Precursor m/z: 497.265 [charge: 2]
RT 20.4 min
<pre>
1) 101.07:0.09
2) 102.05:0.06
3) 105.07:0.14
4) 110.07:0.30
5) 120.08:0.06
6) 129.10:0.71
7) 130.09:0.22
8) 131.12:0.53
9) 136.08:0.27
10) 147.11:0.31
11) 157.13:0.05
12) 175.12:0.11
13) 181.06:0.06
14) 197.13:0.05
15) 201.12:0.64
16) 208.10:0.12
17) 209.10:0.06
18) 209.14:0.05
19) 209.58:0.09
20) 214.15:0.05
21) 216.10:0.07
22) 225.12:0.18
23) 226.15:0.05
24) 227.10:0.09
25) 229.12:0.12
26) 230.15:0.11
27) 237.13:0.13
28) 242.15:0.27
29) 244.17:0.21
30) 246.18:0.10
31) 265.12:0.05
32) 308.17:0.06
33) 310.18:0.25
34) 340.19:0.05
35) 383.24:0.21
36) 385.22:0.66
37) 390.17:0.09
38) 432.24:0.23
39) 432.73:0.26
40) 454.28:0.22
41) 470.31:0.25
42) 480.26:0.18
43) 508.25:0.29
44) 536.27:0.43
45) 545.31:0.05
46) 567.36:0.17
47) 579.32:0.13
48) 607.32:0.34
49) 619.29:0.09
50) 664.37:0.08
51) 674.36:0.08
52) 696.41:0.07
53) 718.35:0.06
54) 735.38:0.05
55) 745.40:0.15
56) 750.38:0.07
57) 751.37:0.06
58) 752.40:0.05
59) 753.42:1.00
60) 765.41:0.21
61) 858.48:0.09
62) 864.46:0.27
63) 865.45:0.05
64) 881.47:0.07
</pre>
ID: DLTKPEYK
Probability: 99%
Calculated monoisotopic mass: 992.5179 Da
Share of listed intensity explained: 29%
Backbone bonds with an ion: 5 of 7
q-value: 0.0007
Observed mass: 992.515 Da
Order not shown by the fragments: D1-L2, P5-E6
Fragment ions: 102.05 imm. E | 129.10 y1-H2O | 130.09 y1-NH3 | 136.08 imm. Y | 147.11 y1 | 201.12 a2 | 229.12 b2 | 310.18 y2 | 390.17 internal PEY | 536.27 y4 | 664.37 y5 | 765.41 y6
Likely also present: LQGEIAHVK, charge 2, m/z 497.79; its peaks: 242.15 b2 | 246.18 y2 | 383.24 y3 | 454.28 y4 | 567.36 y5 | 696.41 y6 | 753.42 y7

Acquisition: Cleaved with trypsin. Acquired on Q Exactive HF.